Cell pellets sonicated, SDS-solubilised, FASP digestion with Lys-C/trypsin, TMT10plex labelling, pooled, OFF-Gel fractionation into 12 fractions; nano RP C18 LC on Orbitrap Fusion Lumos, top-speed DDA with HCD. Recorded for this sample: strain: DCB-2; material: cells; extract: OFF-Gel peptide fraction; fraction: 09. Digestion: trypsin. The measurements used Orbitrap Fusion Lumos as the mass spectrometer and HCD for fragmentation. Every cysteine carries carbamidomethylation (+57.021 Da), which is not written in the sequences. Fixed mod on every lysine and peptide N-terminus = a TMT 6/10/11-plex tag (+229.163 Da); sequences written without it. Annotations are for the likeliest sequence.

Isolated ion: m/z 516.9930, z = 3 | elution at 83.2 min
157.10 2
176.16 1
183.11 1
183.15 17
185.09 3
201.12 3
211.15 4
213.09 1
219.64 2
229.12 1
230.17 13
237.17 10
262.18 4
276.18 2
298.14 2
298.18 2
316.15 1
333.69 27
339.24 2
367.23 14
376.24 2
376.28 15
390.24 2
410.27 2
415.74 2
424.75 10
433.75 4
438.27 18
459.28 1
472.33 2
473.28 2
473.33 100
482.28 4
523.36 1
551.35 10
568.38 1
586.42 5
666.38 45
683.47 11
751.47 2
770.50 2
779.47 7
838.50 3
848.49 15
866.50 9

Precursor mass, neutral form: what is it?
1547.957 Da; that is (m/z − 1.00728) times 3.

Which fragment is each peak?
y1+ 376.28, y2+ 473.33, y2++ 237.17, y3+ 586.42, y4+ 683.47, y5+ 770.50, b1+ 367.23, b2+ 438.27, b2++ 219.64, b3+ 551.35, b3++ 276.18, b4+ 666.38, b4++ 333.69, b5+ 779.47, b5++ 390.24, b6+ 866.50, b6++ 433.75, b7++ 482.28, b6-H2O+ 848.49, b6-H2O++ 424.75, b7-H2O++ 473.28, a1+ 339.24, a2+ 410.27, a3+ 523.36, a5+ 751.47, a6+ 838.50, SP-CO internal 157.10, LS-H2O internal 183.11, PL-CO internal 183.15, SP internal 185.09, LS internal 201.12, PL internal 211.15, LD internal 229.12, DLS-H2O internal 298.14, LSP internal 298.18, DLS internal 316.15, cleaved tag 230.17

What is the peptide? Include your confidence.
HALDLSPLPK
Confidence: near certain

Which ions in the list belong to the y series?
y1, y2, y3, y4 and y5.